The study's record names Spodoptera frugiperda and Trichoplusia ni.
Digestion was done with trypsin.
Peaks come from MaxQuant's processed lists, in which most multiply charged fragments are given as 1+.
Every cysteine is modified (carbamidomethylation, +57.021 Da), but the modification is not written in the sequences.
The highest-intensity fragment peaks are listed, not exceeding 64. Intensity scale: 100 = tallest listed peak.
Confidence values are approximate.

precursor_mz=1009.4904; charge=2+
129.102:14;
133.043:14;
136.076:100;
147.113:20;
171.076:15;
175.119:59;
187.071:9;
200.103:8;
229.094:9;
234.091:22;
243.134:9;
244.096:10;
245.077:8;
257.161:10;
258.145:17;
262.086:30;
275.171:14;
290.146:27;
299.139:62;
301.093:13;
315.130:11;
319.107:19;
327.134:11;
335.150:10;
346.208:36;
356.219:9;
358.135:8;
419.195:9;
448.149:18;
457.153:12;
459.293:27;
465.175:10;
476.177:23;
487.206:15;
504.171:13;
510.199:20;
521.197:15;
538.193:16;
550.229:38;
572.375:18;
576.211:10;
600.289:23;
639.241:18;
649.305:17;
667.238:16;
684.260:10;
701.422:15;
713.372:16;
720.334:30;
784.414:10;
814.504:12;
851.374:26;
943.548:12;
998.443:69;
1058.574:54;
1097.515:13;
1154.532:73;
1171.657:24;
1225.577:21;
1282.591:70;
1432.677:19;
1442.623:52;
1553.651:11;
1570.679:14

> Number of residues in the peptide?
The peptide is 17 residues long.

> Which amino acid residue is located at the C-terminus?
K = lysine.

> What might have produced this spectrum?
YYGGNEYIDEIELLAQK
Conf.: secure
Alternative assignments: nothing close

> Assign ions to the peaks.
{"imm Y": 136.076, "a2": 299.139, "y9": 1058.574, "y3": 346.208, "y4": 459.293, "y10": 1171.657, "y1": 147.113, "y5": 572.375, "y2-NH3": 258.145, "b5-NH3": 538.193, "b6-NH3": 667.238, "internal DEIE": 487.206, "y6": 701.422, "y2": 275.171, "y1-H2O": 129.102, "y7": 814.504, "y8": 943.548, "b2": 327.134, "y2-H2O": 257.161, "b6": 684.260, "internal IEL": 356.219, "internal GGN": 229.094, "internal GGNE": 358.135}

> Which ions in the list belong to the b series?
b2 and b6.

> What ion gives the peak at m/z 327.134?
The peak at m/z 327.134 belongs to b2, i.e. the first 2 residues (YY), charge 1+.

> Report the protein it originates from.
Serine hydroxymethyltransferase (LOC118264377, A0A9R0CXL6, Spodoptera frugiperda), residues 118 to 134 (not unique: other genes encoding it, 1).

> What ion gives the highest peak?
It is imm Y at m/z 136.076: the immonium ion of tyrosine.